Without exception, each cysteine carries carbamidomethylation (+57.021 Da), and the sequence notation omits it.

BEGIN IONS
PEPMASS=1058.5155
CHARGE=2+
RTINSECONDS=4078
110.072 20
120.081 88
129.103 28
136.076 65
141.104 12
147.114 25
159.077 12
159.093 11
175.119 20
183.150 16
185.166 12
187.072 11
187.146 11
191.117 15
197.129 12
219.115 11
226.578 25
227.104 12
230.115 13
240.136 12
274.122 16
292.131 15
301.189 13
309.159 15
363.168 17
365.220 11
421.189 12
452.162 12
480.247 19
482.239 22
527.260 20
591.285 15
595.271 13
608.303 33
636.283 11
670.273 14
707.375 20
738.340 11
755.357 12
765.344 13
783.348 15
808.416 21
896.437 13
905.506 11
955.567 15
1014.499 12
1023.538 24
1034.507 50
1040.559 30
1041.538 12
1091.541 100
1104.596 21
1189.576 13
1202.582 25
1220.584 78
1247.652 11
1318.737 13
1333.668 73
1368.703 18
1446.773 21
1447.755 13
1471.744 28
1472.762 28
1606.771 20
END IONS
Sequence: FASGFCIIEGPETVQDFAK 99%
Modified residues: only the fixed ones; Theoretical neutral mass: 2114.9983 Da; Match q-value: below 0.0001; Observed mass: 2115.016 Da
Peak labels:
1091.54	y10
120.08	imm. F
1220.58	y11
1333.67	y12
608.30	y5
129.10	y1-H2O
147.11	y1
1202.58	y11-H2O
808.42	y7
1606.77	y14
707.38	y6
480.25	y4
363.17	b4
274.12	int. CI
783.35	b7
191.12	a2
591.29	y5-NH3
292.13	int. SGF
670.27	b6
896.44	b8
765.34	b7-H2O
452.16	int. SGFC
227.10	int. PE
755.36	a7
159.08	int. AS
421.19	int. FCI
187.07	int. EG
365.22	y3
219.12	b2

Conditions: The sample is from Arabidopsis thaliana. Experimental condition: strain: Col-0; genotype: wild type; treatment: 15N metabolic labelling. Cleavage enzyme: trypsin. Mass spectrometer: Orbitrap Exploris 240. Fragmentation method: HCD.